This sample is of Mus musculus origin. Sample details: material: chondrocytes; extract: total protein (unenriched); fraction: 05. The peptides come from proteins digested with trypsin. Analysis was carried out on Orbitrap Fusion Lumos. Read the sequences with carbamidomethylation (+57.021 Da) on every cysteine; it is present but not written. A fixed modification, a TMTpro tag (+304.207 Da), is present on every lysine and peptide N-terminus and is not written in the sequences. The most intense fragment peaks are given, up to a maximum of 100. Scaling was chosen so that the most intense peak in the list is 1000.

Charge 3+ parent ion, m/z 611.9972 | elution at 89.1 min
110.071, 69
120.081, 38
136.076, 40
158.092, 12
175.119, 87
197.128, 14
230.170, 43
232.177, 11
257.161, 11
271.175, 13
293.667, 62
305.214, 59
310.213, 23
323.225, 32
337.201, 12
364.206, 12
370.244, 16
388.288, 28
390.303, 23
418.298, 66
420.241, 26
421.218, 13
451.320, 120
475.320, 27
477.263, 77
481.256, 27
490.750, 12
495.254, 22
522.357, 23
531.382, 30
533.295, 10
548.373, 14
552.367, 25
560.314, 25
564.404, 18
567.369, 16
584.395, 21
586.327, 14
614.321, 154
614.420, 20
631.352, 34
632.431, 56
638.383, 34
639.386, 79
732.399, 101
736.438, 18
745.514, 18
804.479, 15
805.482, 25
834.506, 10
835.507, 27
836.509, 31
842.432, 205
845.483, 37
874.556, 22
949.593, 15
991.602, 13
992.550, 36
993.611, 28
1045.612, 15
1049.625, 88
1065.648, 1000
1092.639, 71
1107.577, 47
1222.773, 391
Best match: N[Deamidated]GHIDFITAASNLR (confidence 99%)
Modifications: deamidation on N1
Molecular formula: C74[13C]7H129N21[15N]2O25
Theoretical neutral mass: 1832.9706 Da
Precursor mass error: -0.4 ppm
Intensity explained: 28%
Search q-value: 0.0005
Species: Mus musculus
Measured neutral mass: 1832.970 Da
Residues the ladder does not order: A10-L13
Annotated peaks: b5+ at 842.43, b3+ at 614.32, y7+ at 732.40, y1+ at 175.12, b2+ at 477.26, imm(H) at 110.07, whole tag at 305.21, y10+ at 1107.58, imm(F) at 120.08, y8+ at 845.48, y9+ at 992.55, y6+ at 631.35, b1+ at 420.24, y5+ at 560.31, b6++ at 495.25, a3+ at 586.33, y2-NH3+ at 271.18, y1-NH3+ at 158.09, b4++ at 364.21